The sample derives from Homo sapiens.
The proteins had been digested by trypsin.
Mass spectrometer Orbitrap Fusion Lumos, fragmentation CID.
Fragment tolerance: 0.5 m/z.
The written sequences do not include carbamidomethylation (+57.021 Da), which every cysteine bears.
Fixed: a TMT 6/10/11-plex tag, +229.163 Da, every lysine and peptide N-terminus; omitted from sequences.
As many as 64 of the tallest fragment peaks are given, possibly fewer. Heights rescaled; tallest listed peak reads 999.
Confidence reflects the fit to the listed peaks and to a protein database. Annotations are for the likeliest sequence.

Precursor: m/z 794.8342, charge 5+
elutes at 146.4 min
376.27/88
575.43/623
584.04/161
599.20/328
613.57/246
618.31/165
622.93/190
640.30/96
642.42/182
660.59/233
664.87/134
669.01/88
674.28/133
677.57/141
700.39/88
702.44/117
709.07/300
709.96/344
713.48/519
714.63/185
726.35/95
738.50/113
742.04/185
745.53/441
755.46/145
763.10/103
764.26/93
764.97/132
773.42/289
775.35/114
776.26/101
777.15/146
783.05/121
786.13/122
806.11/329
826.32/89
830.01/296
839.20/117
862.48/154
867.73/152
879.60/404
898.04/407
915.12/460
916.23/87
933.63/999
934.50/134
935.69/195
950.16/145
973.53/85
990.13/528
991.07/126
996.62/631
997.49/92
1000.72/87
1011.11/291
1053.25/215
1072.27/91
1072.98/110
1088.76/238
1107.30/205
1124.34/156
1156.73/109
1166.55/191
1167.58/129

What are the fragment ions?
y5 at 618.31; y6 at 755.46; y10 at 1166.55; y12++ at 709.07; y15++ at 879.60; y16++ at 915.12; y17++ at 996.62; y18++ at 1053.25; y19++ at 1088.76; y20++ at 1124.34; b4 at 642.42; b7++ at 613.57; b8++ at 677.57; b9++ at 742.04; b10++ at 806.11; b11++ at 862.48; b13++ at 933.63; b14++ at 990.13; b16++ at 1107.30; b12++ or b20+++ at 898.04; y10 M+1 at 1167.58

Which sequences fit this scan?
AVELPEKQEQLAAIYAVLEHLPEANHNSLER
Posterior probability: 0.99

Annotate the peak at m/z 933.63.
The ion observed at m/z 933.63 is b13++. It represents the first 13 residues (AVELPEKQEQLAA), charge 2+.

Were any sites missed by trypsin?
1 left uncut: after K7.

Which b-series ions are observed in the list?
b4, b7, b8, b9, b10, b11, b13, b14 and b16.